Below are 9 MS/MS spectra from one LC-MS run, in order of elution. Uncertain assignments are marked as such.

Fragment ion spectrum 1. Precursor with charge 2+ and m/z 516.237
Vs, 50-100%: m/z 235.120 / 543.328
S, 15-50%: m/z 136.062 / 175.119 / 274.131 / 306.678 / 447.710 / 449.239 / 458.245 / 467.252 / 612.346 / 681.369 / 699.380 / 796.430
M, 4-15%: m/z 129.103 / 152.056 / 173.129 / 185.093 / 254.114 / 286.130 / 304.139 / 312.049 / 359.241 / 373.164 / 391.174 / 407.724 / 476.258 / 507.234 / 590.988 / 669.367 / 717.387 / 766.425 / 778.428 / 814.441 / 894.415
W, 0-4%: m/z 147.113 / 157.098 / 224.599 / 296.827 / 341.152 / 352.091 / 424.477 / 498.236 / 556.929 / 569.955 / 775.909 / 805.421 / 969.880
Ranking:
#1 HPSS[+79.9663]PSALR [99%]
Peak assignments:
235.120 → b2
543.328 → y5
467.252 → prec-H3PO4^2+
699.380 → y7-H3PO4
796.430 → y8-H3PO4
306.678 → y6-H3PO4^2+
612.346 → y6-H3PO4
447.710 → y8^2+
175.119 → y1
507.234 → prec-H2O^2+
894.415 → y8
359.241 → y3
391.174 → b4-H3PO4
304.139 → b3-H2O
185.093 → int. PS
157.098 → int. PS-CO
352.091 → int. PSS[+79.9663]

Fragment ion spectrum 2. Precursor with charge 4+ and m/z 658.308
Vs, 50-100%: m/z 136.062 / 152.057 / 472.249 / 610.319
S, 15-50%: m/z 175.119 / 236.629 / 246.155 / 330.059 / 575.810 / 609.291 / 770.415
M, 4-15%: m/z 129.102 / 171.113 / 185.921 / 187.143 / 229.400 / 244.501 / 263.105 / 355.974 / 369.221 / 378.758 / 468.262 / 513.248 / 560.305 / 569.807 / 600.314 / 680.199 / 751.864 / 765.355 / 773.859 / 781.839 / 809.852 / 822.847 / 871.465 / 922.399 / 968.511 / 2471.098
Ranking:
#1 [-17.0265]-QKSSPVNNHHS[+79.9663]PGQTPTLGQPEAR [50%]
#2 [-17.0265]-QKSSPVNNHHSPGQT[+79.9663]PTLGQPEAR [35%]
The fragments leave the site open.
Peak assignments (top candidate):
610.319 → b6
472.249 → y4
246.155 → y2
770.415 → y7
236.629 → y4^2+
175.119 → y1
968.511 → y9
871.465 → y8
822.847 → b15-H2O^2+
600.314 → y5
171.113 → int. LG
922.399 → b17-NH3^2+

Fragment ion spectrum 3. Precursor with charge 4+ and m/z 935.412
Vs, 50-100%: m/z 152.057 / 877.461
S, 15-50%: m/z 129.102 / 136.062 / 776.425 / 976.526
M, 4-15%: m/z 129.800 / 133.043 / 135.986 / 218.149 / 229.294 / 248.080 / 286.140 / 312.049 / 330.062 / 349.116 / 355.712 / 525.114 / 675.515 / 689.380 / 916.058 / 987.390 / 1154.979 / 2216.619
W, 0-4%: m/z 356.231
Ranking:
#1 GKSS[+79.9663]PIC[+57.0215]STTGDDKLC[+57.0215]ADSAC[+57.0215]QQNTVTSSGDLVAK [30%]
#2 GKS[+79.9663]SPIC[+57.0215]STTGDDKLC[+57.0215]ADSAC[+57.0215]QQNTVTSSGDLVAK [10%]
#3 GKSSPIC[+57.0215]S[+79.9663]TTGDDKLC[+57.0215]ADSAC[+57.0215]QQNTVTSSGDLVAK [5%]
The fragments leave the site open.
Peak assignments (top candidate):
877.461 → y9
129.102 → y1-H2O
976.526 → y10
689.380 → y7
218.149 → y2
987.390 → b18^2+
133.043 → imm. C(cam)
349.116 → int. C[+57.0215]ST
286.140 → int. GDL

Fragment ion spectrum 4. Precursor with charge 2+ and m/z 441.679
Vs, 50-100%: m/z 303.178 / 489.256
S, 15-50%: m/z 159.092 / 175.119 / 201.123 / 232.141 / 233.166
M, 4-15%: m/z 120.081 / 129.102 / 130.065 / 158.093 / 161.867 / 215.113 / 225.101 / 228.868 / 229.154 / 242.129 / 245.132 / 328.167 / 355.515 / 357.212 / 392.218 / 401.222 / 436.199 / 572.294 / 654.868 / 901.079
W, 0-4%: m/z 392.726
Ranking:
#1 [-17.0265]-QTT[+79.9663]WAGR [50%]
#2 [-17.0265]-QT[+79.9663]TWAGR [45%]
The fragments leave the site open.
Peak assignments (top candidate):
303.178 → y3
489.256 → y4
232.141 → y2
159.092 → imm. W
175.119 → y1
572.294 → y5-H3PO4
215.113 → y2-NH3
158.093 → y1-NH3
245.132 → y4^2+

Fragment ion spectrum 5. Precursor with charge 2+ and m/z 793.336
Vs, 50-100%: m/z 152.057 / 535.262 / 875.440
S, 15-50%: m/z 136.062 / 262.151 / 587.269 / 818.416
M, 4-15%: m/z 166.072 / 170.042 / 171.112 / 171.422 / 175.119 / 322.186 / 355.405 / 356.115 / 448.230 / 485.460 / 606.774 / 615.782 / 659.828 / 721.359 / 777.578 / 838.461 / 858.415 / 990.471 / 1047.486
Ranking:
#1 LGSGGS[+79.9663]GDGPSVSWSR [90%]
#2 LGS[+79.9663]GGSGDGPSVSWSR [10%]
The fragments leave the site open.
Peak assignments (top candidate):
875.440 → y8
535.262 → y4
818.416 → y7
262.151 → y2
587.269 → y12-H3PO4^2+
1047.486 → y10
175.119 → y1
615.782 → y13-H3PO4^2+
448.230 → y3
990.471 → y9
721.359 → y6
171.112 → b2
858.415 → y8-NH3

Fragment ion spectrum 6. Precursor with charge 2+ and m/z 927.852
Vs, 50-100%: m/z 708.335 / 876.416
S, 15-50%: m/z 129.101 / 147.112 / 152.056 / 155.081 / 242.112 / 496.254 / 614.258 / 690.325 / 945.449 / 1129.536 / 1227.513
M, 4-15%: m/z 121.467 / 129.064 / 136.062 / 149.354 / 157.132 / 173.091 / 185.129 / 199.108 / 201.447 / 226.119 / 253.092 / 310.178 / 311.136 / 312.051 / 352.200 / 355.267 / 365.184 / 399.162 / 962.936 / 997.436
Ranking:
#1 ATSSS[+79.9663]NPSS[+79.9663]PAPDWYK [40%]
#2 ATS[+79.9663]SSNPSS[+79.9663]PAPDWYK [30%]
#3 ATSS[+79.9663]SNPSS[+79.9663]PAPDWYK [15%]
#4 AT[+79.9663]SSSNPSS[+79.9663]PAPDWYK [5%]
The fragments leave the site open.
Peak assignments (top candidate):
708.335 → y5
876.416 → y7
945.449 → y8-H3PO4
129.101 → y1-H2O
614.258 → y10^2+
1227.513 → y10
496.254 → y3
155.081 → b2-H2O
1129.536 → y10-H3PO4
690.325 → y5-H2O
147.112 → y1
242.112 → b3-H2O
310.178 → y2
173.091 → b2

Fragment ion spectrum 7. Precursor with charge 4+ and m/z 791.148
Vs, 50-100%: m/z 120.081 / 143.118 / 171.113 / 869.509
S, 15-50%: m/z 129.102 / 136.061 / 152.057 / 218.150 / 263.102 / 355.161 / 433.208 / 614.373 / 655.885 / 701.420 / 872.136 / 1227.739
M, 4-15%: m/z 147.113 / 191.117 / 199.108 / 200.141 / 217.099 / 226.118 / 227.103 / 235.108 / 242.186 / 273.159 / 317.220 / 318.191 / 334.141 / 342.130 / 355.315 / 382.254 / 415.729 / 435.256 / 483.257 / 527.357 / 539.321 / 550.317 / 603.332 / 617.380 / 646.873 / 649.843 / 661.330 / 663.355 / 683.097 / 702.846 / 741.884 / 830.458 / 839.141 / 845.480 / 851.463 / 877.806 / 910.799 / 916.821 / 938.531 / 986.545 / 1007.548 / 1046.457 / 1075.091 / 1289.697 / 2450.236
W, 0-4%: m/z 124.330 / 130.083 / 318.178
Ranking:
#1 VAFDPEQKPLHGVLKT[+79.9663]PTSS[+79.9663]PASSPLVAK [80%]
#2 VAFDPEQKPLHGVLKT[+79.9663]PTS[+79.9663]SPASSPLVAK [5%]
The fragments leave the site open.
Peak assignments (top candidate):
120.081 → imm. F
171.113 → b2
869.509 → y9
143.118 → a2
218.150 → y2
129.102 → y1-H2O
701.420 → y7
433.208 → b4
263.102 → int. FD
355.161 → int. PEQ
661.330 → y13^2+
527.357 → y5
830.458 → b15^2+
483.257 → int. PEQK
147.113 → y1
227.103 → int. PE
938.531 → y10-H3PO4
235.108 → int. FD-CO
2450.236 → b23-H3PO4
435.256 → y9^2+
702.846 → y14-H3PO4^2+
334.141 → int. AFD
317.220 → y3
199.108 → int. PT
1075.091 → y21-H3PO4^2+
617.380 → int. PLHGVL
200.141 → y2-H2O
242.186 → int. LK
342.130 → int. DPE
318.178 → b3

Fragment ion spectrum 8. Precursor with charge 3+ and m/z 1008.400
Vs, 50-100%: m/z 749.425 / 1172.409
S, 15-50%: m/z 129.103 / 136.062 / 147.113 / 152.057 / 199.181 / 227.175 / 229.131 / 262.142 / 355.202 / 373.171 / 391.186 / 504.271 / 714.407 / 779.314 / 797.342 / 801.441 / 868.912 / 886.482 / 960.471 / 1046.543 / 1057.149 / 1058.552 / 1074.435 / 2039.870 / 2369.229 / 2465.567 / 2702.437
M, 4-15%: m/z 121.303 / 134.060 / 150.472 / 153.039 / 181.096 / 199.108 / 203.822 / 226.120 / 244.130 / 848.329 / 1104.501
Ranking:
#1 KGFNGC[+57.0215]DS[+79.9663]PEPDGEDS[+79.9663]LEQSPLLEDK [90%]
Peak assignments:
1172.409 → b10
129.103 → y1-H2O
1074.435 → b10-H3PO4
714.407 → y6
504.271 → y4
391.186 → y3
801.441 → y7
373.171 → y3-H2O
147.113 → y1
1058.552 → y9
779.314 → b7
262.142 → y2
244.130 → y2-H2O
848.329 → b8-H3PO4

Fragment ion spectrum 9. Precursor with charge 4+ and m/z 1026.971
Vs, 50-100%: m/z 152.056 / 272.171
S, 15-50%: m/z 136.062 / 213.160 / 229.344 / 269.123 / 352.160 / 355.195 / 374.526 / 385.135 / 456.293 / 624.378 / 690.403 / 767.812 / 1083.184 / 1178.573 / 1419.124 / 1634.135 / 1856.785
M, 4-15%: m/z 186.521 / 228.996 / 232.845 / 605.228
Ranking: no confident match

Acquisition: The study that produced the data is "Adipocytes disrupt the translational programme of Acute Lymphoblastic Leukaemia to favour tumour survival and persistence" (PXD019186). The analysed material came from Homo sapiens. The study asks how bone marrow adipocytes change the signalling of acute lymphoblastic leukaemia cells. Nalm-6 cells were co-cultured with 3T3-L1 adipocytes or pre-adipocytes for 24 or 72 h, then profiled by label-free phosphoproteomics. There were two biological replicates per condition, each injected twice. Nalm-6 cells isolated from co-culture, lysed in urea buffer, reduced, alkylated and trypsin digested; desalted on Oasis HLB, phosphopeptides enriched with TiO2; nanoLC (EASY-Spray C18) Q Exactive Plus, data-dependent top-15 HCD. Sample details: strain: Nalm-6; material: leukaemia cells isolated from co-culture; health: acute lymphoblastic leukaemia; medium: RPMI 1640 with 10% FBS; extract: phosphopeptides (TiO2 enrichment). Digestion: trypsin.